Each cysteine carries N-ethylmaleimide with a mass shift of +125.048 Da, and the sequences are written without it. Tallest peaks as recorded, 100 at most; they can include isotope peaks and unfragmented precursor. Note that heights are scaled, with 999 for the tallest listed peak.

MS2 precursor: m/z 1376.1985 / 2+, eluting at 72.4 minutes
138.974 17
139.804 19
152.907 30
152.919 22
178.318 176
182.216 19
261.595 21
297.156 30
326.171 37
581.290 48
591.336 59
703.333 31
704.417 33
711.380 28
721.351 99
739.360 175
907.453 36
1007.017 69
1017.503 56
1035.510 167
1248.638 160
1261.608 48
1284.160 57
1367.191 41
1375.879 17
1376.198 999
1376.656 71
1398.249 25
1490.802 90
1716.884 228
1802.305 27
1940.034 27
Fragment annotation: 297.156 is PAQ internal; 326.171 is PVE internal; 581.290 is b6; 591.336 is y5; 704.417 is y6; 721.351 is b8-H2O; 739.360 is b8; 907.453 is b10; 1007.017 is y19++; 1017.503 is b11-H2O; 1035.510 is b11; 1248.638 is y24++; 1261.608 is b13; 1284.160 is y25++; 1367.191 is precursor-H2O++; 1376.198 is precursor++; 1490.802 is y14; 1716.884 is y16
Best candidate: SPAPVESAPAQPEPETSATTVITETLK
Certainty: 0.85
Alternatives: -
Mods: none
Elemental formula: C119H195N29O45
Theoretical neutral mass: 2750.3862 Da
Error: -1.4 ppm
Cleavages seen: 9 of 26
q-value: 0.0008
Species: Rhodotorula toruloides
Neutral mass: 2750.382 Da

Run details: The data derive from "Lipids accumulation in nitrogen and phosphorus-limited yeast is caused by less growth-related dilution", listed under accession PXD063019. Species listed for the study: Yarrowia lipolytica and Rhodotorula toruloides. Conditions of this sample: strain: IFO0880; material: cells; method: label-free data-dependent acquisition, Orbitrap Fusion Lumos. Digested with trypsin. The fragmentation method was HCD.